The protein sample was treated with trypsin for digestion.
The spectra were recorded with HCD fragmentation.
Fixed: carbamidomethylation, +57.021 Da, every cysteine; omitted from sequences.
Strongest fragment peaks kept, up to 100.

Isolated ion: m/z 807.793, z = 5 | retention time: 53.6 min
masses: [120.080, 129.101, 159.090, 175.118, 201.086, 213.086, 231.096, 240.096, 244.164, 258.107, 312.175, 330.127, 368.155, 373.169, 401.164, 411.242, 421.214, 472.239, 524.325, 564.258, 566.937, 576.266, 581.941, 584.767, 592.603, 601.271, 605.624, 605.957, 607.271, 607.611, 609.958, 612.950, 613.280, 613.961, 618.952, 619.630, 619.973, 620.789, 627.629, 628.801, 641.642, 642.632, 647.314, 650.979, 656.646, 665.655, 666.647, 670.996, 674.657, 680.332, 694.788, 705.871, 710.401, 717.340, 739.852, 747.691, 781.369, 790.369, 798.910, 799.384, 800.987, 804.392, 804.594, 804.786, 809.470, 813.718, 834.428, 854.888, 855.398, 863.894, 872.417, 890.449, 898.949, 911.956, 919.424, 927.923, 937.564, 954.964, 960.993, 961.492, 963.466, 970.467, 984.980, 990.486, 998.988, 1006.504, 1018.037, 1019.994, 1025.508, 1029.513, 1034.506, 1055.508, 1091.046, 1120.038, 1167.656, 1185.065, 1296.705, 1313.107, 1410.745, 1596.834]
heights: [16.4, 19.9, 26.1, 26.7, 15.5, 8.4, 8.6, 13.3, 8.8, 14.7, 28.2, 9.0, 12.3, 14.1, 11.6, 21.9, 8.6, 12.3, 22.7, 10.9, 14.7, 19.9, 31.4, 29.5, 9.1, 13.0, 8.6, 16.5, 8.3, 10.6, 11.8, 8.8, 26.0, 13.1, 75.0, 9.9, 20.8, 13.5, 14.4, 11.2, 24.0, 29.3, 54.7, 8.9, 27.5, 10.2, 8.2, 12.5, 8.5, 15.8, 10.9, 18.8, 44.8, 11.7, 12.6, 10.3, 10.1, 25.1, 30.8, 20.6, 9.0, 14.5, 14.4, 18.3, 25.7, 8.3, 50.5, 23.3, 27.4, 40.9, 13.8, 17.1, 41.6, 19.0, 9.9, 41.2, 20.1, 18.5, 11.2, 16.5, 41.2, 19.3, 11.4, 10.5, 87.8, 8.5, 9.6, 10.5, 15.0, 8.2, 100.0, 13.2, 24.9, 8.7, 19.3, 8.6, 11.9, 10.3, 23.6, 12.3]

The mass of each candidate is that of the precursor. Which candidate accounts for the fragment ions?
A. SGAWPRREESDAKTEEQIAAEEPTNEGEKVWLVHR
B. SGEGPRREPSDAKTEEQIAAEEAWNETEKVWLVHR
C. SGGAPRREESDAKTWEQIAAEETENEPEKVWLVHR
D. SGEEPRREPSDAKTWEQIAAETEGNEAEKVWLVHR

SGEGPRREPSDAKTEEQIAAEEAWNETEKVWLVHR (B).

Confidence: 99%
Peak annotations: 175.118 y1 | 312.175 y2 | 411.242 y3 | 524.325 y4 | 710.401 y5 | 809.470 y6 | 937.564 y7 | 1167.656 y9 | 1296.705 y10 | 1410.745 y11 | 705.871 y11 2+ | 798.910 y12 2+ | 834.428 y13 2+ | 898.949 y14 2+ | 963.466 y15 2+ | 998.988 y16 2+ | 1034.506 y17 2+ | 1091.046 y18 2+ | 584.767 b11 2+ | 799.384 b15 2+ | 863.894 b16 2+ | 576.266 b16 3+ | 927.923 b17 2+ | 618.952 b17 3+ | 656.646 b18 3+ | 1019.994 b19 2+ | 680.332 b19 3+ | 1055.508 b20 2+ | 813.718 b23 3+ | 1313.107 b24 2+ | 954.964 y15-NH3 2+ | 990.486 y16-NH3 2+ | 1025.508 y17-H2O 2+ | 790.369 b15-H2O 2+ | 854.888 b16-H2O 2+ | 804.392 p-NH3 5+ | 201.086 int. AE | 213.086 int. TE-H2O | 231.096 int. TE | 240.096 int. EQ-H2O | 258.107 int. EQ | 330.127 int. AEE | 401.164 int. AAEE | 159.090 Imm-W | 804.594 p-NH3 5+ M+1